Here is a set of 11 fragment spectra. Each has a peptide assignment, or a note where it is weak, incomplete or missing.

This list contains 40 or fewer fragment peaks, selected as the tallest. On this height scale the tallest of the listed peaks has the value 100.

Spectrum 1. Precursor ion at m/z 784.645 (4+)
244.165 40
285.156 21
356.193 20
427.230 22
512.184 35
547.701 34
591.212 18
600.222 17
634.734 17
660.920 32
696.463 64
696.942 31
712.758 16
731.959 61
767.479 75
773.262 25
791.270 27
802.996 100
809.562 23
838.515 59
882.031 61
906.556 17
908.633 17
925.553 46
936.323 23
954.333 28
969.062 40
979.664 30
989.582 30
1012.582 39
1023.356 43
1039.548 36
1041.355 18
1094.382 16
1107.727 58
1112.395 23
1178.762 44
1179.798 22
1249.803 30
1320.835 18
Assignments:
ion	m/z
y2	244.165
int AAAA	285.156
y14^2	660.920
y16^2	731.959
y17^2	767.479
b11-H2O	773.262
b11	791.270
y18^2	802.996
y7	809.562
y19^2	838.515
y20^2	882.031
y8	908.633
y21^2	925.553
b12-H2O	936.323
b12	954.333
y22^2	969.062
y9	979.664
y23^2	1012.582
b13-H2O	1023.356
b13	1041.355
b14-H2O	1094.382
y11	1107.727
b14	1112.395
y12	1178.762
y13	1249.803
y14	1320.835
First choice: SGGGGC[Carbamidomethyl]GGGGSYSASSSSAAAAAAAAGAAVLPVKKPK
Conf.: very high, 99%
Mods: carbamidomethylation on C6 | Elemental formula: C130H215N41O47S | Monoisotopic mass: 3134.5415 Da

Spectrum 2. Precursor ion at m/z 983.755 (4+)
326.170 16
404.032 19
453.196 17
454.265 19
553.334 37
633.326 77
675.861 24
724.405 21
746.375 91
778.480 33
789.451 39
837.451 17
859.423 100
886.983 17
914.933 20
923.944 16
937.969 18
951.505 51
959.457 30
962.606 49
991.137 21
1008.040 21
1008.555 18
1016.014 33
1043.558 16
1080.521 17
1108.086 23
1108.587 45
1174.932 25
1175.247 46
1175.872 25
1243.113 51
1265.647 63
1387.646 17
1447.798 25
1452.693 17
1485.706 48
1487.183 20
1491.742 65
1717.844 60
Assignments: none made
First choice: no reliable match

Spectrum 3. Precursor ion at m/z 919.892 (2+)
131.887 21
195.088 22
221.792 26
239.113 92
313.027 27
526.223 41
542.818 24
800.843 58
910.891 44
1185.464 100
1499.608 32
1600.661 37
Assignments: none made
First choice: unassigned

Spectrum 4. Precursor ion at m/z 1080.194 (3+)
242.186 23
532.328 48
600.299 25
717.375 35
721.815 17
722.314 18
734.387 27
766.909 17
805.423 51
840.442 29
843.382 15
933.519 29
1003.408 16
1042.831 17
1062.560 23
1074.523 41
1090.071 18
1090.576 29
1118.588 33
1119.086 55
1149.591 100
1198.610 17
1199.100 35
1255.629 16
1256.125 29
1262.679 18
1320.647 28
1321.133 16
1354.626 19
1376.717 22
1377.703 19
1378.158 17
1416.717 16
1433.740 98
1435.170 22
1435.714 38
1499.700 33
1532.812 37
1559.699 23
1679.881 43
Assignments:
ion	m/z
b2	242.186
y4	532.328
b5	600.299
y13^2	717.375
b13-H2O^2	721.815
b13-NH3^2	722.314
y6	734.387
y14^2	766.909
y7	805.423
y15^2	840.442
b7	843.382
y8	933.519
b8	1003.408
y9	1062.560
prec-NH3^3	1074.523
y20^2	1090.071
y20^2 13C	1090.576
y21^2	1118.588
y21^2 13C	1119.086
y10	1149.591
y22^2	1198.610
y22^2 13C	1199.100
y23^2	1255.629
y23^2 13C	1256.125
y11	1262.679
y12	1376.717
y12 13C	1377.703
y13-NH3	1416.717
y13	1433.740
y14	1532.812
b14	1559.699
y15	1679.881
First choice: LKENDENC[Carbamidomethyl]GPTTTVFVGNISEKASDMLIR
Conf.: very high, 99%
Mods: carbamidomethylation on C8 | Elemental formula: C136H224N38O49S2 | Monoisotopic mass: 3237.5646 Da

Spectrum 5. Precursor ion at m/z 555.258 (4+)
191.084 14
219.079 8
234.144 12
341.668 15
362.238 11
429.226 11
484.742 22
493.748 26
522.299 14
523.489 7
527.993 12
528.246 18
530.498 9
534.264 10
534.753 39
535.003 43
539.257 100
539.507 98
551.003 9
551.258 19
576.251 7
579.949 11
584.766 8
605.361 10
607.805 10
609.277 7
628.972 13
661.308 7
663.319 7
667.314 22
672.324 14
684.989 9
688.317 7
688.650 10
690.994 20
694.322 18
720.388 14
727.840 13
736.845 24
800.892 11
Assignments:
ion	m/z
a2	191.084
b2	219.079
y2	234.144
y3	362.238
y7^2	429.226
y8-H2O^2	484.742
y8^2	493.748
y13^3	534.264
prec-CH4SO^4	539.257
prec-CH4SO^4 13C	539.507
prec-NH3^4	551.003
y9^2	551.258
y14^3	579.949
y5	605.361
y10^2	607.805
y15^3	628.972
y11-H2O^2	663.319
y16^3	667.314
y11^2	672.324
y17^3	690.994
y6	720.388
y12-H2O^2	727.840
y12^2	736.845
y13^2	800.892
First choice: M[Oxidation]ADFHKEELDEHDKDKSK
Conf.: very high, 99%
Mods: oxidation on M1 | Elemental formula: C93H144N26O35S | Monoisotopic mass: 2217.0008 Da

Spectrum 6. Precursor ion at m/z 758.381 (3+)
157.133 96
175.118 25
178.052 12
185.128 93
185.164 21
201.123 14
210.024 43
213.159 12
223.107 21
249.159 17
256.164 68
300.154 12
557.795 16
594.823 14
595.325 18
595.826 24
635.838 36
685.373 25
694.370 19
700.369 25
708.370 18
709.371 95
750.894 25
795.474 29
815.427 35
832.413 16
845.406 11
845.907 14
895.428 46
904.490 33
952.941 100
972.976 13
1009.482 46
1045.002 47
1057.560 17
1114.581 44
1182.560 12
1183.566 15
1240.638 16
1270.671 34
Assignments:
ion	m/z
a2	157.133
y1	175.118
b2	185.128
int SI	201.123
b3	256.164
int ALD	300.154
y11^2	557.795
y13^2	635.838
y14^2	685.373
y15^2	750.894
y8	832.413
y17^2	895.428
y18^2	952.941
y19^2	1009.482
y20^2	1045.002
y10	1057.560
y11	1114.581
y13	1270.671
First choice: ALALDC[Carbamidomethyl]EMVGVGPKGEESIAAR
Conf.: very high, 99%
Mods: carbamidomethylation on C6 | Elemental formula: C95H161N27O33S2 | Monoisotopic mass: 2272.1192 Da

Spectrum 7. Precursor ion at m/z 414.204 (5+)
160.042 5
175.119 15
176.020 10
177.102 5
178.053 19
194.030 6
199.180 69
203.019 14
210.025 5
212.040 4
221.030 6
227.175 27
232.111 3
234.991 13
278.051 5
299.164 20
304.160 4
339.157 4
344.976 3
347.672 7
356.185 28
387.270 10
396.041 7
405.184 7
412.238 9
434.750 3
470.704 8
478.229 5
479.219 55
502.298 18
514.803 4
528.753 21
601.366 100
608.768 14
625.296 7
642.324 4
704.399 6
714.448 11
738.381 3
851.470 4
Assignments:
ion	m/z
y1	175.119
a2	199.180
b2	227.175
y4^2	299.164
y2	304.160
y5-NH3^2	347.672
y5^2	356.185
y6-NH3^2	405.184
y7-NH3^2	470.704
int KEYG	478.229
y7^2	479.219
y8^2	528.753
y9^2	608.768
b6	704.399
b7	851.470
First choice: LLKEYGFC[Carbamidomethyl]VMDNHRER
Conf.: very high, 99%
Mods: carbamidomethylation on C8 | Elemental formula: C89H139N27O26S2 | Monoisotopic mass: 2065.9826 Da

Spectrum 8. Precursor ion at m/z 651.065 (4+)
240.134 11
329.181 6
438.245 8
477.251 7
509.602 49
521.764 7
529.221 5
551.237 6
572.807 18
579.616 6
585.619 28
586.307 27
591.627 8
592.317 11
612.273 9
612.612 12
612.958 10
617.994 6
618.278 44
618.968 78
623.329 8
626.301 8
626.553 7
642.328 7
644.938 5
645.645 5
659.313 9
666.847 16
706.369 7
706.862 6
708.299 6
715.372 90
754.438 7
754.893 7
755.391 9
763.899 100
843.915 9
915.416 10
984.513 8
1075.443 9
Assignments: none made
First choice: no peptide assigned

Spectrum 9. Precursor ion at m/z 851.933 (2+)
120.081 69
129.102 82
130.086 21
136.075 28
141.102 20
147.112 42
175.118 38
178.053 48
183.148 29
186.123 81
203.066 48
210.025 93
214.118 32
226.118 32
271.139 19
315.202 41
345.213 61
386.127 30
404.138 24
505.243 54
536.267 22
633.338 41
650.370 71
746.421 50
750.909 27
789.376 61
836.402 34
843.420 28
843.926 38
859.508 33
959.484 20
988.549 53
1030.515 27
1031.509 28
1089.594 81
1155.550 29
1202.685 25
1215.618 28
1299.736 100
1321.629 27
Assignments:
ion	m/z
y1-H2O	129.102
y1-NH3	130.086
y1	147.112
b2	203.066
y3	345.213
b4-H2O	386.127
b4	404.138
y4	505.243
y5	633.338
y11^2	650.370
y6	746.421
y13^2	750.909
prec-NH3^2	843.420
prec-NH3^2 13C	843.926
y7	859.508
y8	988.549
y9	1089.594
y10	1202.685
y11	1299.736
First choice: SDSNPLTEILKC[Carbamidomethyl]PTK
Conf.: very high, 99%
Mods: carbamidomethylation on C12 | Elemental formula: C72H123N19O26S | Monoisotopic mass: 1701.8607 Da

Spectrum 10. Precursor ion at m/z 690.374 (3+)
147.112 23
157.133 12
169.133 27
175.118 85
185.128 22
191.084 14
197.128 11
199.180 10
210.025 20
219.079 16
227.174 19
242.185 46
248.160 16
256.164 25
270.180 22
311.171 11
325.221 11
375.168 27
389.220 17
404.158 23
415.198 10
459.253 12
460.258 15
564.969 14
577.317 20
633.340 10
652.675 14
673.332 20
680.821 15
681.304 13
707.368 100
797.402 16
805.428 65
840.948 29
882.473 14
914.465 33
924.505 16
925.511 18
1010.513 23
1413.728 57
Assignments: none made
First choice: no reliable match

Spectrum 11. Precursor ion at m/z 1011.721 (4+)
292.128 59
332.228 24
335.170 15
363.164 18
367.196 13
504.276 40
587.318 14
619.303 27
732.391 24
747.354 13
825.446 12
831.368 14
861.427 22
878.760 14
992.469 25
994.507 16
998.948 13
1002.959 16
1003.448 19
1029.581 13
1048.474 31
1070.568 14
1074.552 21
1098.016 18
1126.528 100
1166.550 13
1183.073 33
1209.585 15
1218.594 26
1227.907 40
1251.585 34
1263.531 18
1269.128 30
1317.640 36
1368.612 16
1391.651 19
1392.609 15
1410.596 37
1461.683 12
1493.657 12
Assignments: none made
First choice: not identified

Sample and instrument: The sample was taken from Mus musculus. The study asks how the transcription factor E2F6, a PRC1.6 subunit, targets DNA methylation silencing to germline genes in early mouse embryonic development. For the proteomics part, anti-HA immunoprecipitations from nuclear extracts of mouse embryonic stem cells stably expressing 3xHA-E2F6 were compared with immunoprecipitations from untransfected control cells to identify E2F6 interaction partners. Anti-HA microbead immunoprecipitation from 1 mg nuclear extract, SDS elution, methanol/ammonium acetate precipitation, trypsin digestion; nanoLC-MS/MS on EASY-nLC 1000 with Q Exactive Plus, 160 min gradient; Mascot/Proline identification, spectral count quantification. The data come from Q Exactive Plus.